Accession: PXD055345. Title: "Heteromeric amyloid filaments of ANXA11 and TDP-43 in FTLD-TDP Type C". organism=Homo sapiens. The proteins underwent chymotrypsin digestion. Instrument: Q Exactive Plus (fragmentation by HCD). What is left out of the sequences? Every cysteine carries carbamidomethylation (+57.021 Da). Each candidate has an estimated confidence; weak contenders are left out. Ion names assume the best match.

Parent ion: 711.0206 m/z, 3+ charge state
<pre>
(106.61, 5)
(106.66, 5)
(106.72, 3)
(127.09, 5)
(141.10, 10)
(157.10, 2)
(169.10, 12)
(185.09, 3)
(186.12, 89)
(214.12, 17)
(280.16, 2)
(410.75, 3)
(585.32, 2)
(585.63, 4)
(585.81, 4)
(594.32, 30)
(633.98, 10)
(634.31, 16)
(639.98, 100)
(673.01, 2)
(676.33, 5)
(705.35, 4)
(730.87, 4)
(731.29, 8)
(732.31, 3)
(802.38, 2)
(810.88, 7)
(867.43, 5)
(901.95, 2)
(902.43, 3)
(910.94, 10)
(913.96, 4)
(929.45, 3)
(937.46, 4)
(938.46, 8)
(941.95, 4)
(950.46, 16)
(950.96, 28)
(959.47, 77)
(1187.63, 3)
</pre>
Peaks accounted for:
ion	m/z
PS-CO internal	157.10
PS internal	185.09
a(2)+	186.12
b(2)+	214.12
y(6)++	410.75
y(9)-H2O++	585.32
y(9)-NH3++	585.81
y(9)++	594.32
y(16)+++	639.98
y(17)+++	673.01
precursor-NH3+++	705.35
y(12)++	730.87
y(13)-NH3++	802.38
y(13)++	810.88
y(14)++	867.43
y(15)-H2O++	901.95
y(15)-NH3++	902.43
y(15)++	910.94
y(16)-H2O++	950.46
y(16)-NH3++	950.96
y(16)++	959.47
y(9)+	1187.63
Rank 1: NVPSLCGTDHTERRGRIY (0.90)
PTMs: only the fixed ones | Elemental formula: C88H143N31O29S | Calculated monoisotopic mass: 2130.0389 Da | Precursor error: +0.5 ppm | Matched intensity: 79% | Bond coverage: 8 of 17 | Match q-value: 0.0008 | Source protein: Protein kinase C beta type (PRKCB, P05771) | Organism: Homo sapiens | Observed mass: 2130.040 Da | Cleavage: one end was not made by the enzyme | Stretches of unproven order: G7-D9, H10-E12, R13-Y18